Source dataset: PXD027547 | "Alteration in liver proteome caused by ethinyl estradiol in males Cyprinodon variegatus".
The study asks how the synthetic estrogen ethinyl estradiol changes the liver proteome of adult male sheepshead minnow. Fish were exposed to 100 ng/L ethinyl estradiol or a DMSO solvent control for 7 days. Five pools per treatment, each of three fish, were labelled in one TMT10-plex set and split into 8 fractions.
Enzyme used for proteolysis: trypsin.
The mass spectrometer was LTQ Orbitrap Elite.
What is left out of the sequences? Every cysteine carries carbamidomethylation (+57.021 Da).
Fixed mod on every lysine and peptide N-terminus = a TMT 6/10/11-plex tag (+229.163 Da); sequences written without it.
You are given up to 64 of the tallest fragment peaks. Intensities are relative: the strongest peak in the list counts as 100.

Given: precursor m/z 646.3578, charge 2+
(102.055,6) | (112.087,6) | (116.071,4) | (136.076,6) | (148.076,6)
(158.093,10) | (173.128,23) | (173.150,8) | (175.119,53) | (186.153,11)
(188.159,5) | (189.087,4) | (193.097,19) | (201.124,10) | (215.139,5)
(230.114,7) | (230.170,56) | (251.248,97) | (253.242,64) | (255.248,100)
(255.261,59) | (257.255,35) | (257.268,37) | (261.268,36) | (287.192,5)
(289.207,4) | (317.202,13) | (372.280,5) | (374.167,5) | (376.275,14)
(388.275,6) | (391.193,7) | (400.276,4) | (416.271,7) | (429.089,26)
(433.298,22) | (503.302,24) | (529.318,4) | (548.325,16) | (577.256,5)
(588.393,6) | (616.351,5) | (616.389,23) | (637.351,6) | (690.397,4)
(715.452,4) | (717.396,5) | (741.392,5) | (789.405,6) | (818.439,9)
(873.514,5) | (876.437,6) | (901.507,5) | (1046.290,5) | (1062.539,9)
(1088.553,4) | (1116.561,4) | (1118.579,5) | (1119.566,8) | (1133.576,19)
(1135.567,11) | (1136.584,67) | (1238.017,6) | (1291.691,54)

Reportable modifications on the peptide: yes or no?
No, none.

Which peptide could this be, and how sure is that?
SVSLVGESER
Est. probability: 0.99

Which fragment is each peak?
102.06 -> E immonium, 112.09 -> R-NH3 immonium, 158.09 -> y1-NH3, 175.12 -> y1, 230.17 -> whole tag, 289.21 -> a1, 317.20 -> b1, 374.17 -> y3-NH3, 388.28 -> a2, 391.19 -> y3, 416.27 -> b2, 503.30 -> b3, 577.26 -> y5, 588.39 -> a4, 616.39 -> b4, 637.35 -> parent-H2O++, 715.45 -> b5, 789.41 -> y7, 876.44 -> y8, 901.51 -> b7